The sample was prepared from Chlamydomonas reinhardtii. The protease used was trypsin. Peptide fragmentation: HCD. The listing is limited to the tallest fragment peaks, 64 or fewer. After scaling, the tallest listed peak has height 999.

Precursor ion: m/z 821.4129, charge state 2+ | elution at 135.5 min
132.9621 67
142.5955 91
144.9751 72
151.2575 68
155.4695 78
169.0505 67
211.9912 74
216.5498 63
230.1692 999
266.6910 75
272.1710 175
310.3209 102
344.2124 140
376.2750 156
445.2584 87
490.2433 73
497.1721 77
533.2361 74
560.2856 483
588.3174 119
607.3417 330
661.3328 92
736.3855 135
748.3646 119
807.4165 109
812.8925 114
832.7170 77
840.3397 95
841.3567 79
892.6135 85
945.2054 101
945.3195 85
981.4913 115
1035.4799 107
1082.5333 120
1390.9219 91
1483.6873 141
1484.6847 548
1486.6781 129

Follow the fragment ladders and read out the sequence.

The 2+ precursor ion, m/z 821.4129, has neutral mass 1640.811 Da.

Start at 19.018 (water plus a proton) and follow the y series from the C-terminus:
y1 376.2750: +357.2572 = K(+229.16)
y3 607.3417: +231.0667 = perhaps A + C(+57.02) (order unknown)
y4 736.3855: +129.0438 = E
y5 807.4165: +71.0310 = A
y7 981.4913: +174.0748 = a mass that would fit S + S
y8 1082.5333: +101.0420 = T
MH+ minus the last y ion: 559.29 = residues left unassigned

Starting from a proton (1.007), the b series reads from the N-terminus:
b1 344.2124: +343.2051 = N with the terminal +229.16
b2 445.2584: +101.0460 = T
b3 560.2856: +115.0272 = D
b4 661.3328: +101.0472 = T
b5 748.3646: +87.0318 = S
b ion 1035.4799: +287.1153 = perhaps T + W (order unknown)
What remains between the final b ion and the whole peptide (MH+, less water)? 588.33 = residues left unassigned

Between the cleavages of b 748.3646 and y 807.4165, by the precursor mass: 87.04 = S

Together the steps give [TMT6plex]-NTDTSSAE{231.0667}K[TMT6plex], with each open stretch written as its mass.

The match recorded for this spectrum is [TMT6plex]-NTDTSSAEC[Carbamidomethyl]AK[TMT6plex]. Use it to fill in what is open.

C[Carbamidomethyl]A weighs 231.068, for the gap of 231.0667.
Total: 1640.808 Da calculated, 1640.811 Da from the precursor.

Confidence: confident, 99%
Peak annotations:
230.1692 cleaved tag
344.2124 b1
376.2750 y1
445.2584 b2
560.2856 b3
607.3417 y3
661.3328 b4
736.3855 y4
748.3646 b5
807.4165 y5
812.8925 p-NH3++
981.4913 y7
1035.4799 b8
1082.5333 y8